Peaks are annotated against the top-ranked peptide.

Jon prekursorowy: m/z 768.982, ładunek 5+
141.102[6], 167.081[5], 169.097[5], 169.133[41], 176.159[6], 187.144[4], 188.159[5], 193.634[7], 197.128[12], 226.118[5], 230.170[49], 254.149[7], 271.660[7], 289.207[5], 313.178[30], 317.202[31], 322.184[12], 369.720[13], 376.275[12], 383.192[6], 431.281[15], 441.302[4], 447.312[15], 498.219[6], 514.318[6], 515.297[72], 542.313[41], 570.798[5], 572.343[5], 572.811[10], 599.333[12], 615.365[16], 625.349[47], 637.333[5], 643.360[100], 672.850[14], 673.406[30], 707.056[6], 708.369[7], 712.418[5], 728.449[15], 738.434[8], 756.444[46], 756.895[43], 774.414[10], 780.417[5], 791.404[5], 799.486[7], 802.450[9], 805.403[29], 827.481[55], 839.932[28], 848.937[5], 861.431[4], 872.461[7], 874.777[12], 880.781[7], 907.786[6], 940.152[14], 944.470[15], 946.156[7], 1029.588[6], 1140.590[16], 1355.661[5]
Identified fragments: b4 643.360, y7²⁺ 515.297, b6 827.481, cleaved tag 230.170, b4-H2O 625.349, b5 756.444, y12²⁺ 756.895, b3 542.313, int PV-CO 169.133, b1 317.202, y4 673.406, y14-H3PO4²⁺ 839.932, a4 615.365, y2 447.312, a5 728.449, y10²⁺ 672.850, int PV 197.128, y1 376.275, y8²⁺ 572.811, y5 802.450, b5-H2O 738.434, y11²⁺ 708.369, int PVG 254.149, a6 799.486, int AP-CO 141.102, int PVGE 383.192, y7 1029.588, a3 514.318, int PVGED 498.219, int AP 169.097, y13-H3PO4²⁺ 791.404, int PQ 226.118, a1 289.207, y9²⁺ 637.333
Candidate peptides:
* [TMT6plex]-SPQTLAPVGEDAMK[TMT6plex]T[Phospho]PS[Phospho]PAAEDAREPEAK[TMT6plex] 0.99
Mods: a TMT 6/10/11-plex tag on the N-terminus, a TMT 6/10/11-plex tag on K14, phosphorylation on T15, phosphorylation on S17 and a TMT 6/10/11-plex tag on K29 | Calculated mass: 3839.8662 Da | Explained intensity: 73% | From protein: Symplekin (SYMPK, Q92797) | Organism: Homo sapiens | Observed mass: 3839.874 Da | Residues the ladder does not order: P2-Q3, P7-S17, A23-R24, P26-E27

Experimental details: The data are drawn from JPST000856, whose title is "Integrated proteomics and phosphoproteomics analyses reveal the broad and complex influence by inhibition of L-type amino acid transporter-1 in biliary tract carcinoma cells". Source species: Homo sapiens. Sample details: strain: KKU-213; material: biliary tract cancer cells; extract: IMAC phosphopeptide enrichment. The protein sample was treated with trypsin for digestion. The peptides were measured on Q Exactive.